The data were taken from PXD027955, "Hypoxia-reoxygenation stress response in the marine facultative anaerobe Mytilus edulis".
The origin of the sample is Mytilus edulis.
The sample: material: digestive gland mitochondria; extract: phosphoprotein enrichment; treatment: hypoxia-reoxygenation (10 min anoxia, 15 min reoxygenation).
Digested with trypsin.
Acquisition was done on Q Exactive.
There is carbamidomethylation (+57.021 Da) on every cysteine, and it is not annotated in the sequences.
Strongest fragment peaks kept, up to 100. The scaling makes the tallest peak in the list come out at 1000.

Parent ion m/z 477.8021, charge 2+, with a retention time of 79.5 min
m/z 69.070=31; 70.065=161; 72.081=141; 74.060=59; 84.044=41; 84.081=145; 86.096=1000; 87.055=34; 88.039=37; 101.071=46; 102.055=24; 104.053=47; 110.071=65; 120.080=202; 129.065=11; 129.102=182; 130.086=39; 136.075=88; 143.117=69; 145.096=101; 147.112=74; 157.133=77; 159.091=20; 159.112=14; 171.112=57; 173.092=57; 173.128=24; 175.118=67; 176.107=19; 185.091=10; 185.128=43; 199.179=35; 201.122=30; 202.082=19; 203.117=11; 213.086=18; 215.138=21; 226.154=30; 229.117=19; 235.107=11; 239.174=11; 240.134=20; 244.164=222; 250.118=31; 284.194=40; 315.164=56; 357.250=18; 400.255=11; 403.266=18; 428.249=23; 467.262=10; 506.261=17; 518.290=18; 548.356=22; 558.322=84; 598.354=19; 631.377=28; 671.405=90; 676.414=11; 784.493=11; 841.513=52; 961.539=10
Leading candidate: LGLLSNIPK
Assignment confidence: 99%
Modifications: none; Explained intensity: 62%; Bond coverage: 7 of 8; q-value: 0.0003; Protein match: Nose resistant-to-fluoxetine protein N-terminal domain-containing protein (MEDL_44452, A0A8S3TDZ8); Protein's organism: Mytilus edulis; Observed mass: 953.590 Da; Stretches of unproven order: S5-N6
Labelled peaks: immonium P 70.065, immonium K-17 84.081, immonium L/I 86.096, immonium N 87.055, y1-18 129.102, y1-17 130.086, a2 143.117, y1 147.112, b2 171.112, int LS-28 173.128, int LS 201.122, int SN 202.082, y2-18 226.154, y2 244.164, b3 284.194, int LSN 315.164, y3 357.250, int LLSN 428.249, y5 558.322, b6 598.354, y6 671.405, y7 784.493, y8 841.513